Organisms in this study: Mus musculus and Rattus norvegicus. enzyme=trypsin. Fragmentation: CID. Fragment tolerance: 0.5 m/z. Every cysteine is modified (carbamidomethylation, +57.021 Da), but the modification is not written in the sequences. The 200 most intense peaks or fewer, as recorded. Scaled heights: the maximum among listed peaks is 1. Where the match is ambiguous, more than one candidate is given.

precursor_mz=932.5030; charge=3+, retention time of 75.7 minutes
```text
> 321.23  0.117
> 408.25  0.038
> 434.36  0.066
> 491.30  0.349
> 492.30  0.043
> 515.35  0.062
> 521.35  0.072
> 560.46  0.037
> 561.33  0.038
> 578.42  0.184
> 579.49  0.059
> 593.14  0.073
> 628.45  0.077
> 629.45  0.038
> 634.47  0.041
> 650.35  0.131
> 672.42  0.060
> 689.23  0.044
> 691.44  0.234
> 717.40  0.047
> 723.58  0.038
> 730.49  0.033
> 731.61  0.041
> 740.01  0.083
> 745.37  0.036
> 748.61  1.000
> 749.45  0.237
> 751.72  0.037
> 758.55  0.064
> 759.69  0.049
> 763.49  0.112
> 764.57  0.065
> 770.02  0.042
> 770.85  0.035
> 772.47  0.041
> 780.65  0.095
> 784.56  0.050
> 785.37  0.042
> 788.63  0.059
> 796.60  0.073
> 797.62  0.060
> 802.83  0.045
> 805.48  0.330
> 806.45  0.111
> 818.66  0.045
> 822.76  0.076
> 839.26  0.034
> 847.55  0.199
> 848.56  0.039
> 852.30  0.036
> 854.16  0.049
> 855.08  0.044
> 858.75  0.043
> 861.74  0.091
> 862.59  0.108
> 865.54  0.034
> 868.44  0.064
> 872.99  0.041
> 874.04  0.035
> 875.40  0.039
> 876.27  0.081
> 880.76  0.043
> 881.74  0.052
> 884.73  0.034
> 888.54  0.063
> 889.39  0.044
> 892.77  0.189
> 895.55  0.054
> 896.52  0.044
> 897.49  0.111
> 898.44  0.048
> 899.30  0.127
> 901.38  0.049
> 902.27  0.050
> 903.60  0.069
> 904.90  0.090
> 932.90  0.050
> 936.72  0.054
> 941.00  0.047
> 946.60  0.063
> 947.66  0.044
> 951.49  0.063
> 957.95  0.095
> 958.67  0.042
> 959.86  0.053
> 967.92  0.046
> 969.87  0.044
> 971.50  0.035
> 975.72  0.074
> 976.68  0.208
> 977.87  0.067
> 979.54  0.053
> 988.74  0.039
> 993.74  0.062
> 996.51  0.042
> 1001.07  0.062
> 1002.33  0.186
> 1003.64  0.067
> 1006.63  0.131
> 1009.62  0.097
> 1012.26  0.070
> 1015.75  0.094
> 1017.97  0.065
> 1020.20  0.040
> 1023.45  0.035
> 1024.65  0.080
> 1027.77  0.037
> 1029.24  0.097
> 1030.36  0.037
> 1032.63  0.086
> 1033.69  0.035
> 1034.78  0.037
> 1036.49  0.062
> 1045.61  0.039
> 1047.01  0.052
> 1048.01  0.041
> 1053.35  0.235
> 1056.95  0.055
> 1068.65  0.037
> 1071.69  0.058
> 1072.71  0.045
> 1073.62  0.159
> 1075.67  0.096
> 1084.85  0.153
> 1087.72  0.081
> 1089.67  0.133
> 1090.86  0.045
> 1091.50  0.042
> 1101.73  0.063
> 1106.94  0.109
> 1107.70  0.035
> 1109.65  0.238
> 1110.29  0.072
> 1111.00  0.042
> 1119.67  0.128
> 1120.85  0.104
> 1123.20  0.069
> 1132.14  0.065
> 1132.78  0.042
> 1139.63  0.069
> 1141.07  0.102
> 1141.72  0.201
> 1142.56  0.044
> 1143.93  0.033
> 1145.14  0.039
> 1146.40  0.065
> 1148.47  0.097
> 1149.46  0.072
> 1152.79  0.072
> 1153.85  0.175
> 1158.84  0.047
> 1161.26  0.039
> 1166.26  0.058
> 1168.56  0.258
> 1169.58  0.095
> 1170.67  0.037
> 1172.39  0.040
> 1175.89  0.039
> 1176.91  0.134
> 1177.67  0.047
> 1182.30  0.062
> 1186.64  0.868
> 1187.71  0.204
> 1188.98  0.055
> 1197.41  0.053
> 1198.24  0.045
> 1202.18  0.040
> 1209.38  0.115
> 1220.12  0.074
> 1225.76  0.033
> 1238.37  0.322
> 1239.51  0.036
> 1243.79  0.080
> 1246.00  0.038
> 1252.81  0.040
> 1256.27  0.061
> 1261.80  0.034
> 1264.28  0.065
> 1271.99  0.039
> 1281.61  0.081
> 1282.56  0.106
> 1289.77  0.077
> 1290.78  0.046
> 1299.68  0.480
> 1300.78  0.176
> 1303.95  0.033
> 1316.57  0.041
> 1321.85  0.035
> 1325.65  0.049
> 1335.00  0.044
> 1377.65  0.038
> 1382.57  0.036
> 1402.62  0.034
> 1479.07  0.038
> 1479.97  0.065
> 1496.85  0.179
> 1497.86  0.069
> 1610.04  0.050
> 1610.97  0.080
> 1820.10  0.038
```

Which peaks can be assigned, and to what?
321.23  y3 +SSK
434.36  y4 +L
491.30  y5 +G
578.42  y6 +S
691.44  y7 +L
748.61  y8 +G
847.55  y9 +V
976.68  y10 +E
1089.67  y11 +L
1252.81  y12 +Y
1496.85  y14 +PF
805.48  y15^2 +L
897.49  y17^2 +AI
1084.85  y20^2 +DCV
1141.07  y21^2 +I
515.35  b5
628.45  b6 +I
1073.62  b10
1186.64  b11 +I
1299.68  b12 +L
1820.10  b16
1024.65  b18^2 +EV
1053.35  b19^2 +G
1109.65  b20^2 +L
1238.37  b23^2 +SGL
730.49  y8-H2O
1071.69  y11-H2O
740.01  y14-H2O^2
1075.67  y20-H2O^2
1168.56  b11-H2O
763.49  b14-H2O^2
1015.75  b18-H2O^2
1281.61  b24^2 or b12-H2O
492.30  y5 iso1
579.49  y6 iso1
629.45  b6 iso1
749.45  y8 iso1
848.56  y9 iso1
977.87  y10 iso1
1090.86  y11 iso1
1169.58  b11-H2O iso1
1187.71  b11 iso1
1300.78  b12 iso1
1497.86  y14 iso1

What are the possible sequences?
* SSLNIIDCVAILPFYLEVGLSGLSSK	99%

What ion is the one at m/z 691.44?
The peak at m/z 691.44 comes from y7, that is, the last 7 residues (LSGLSSK), charge 1+.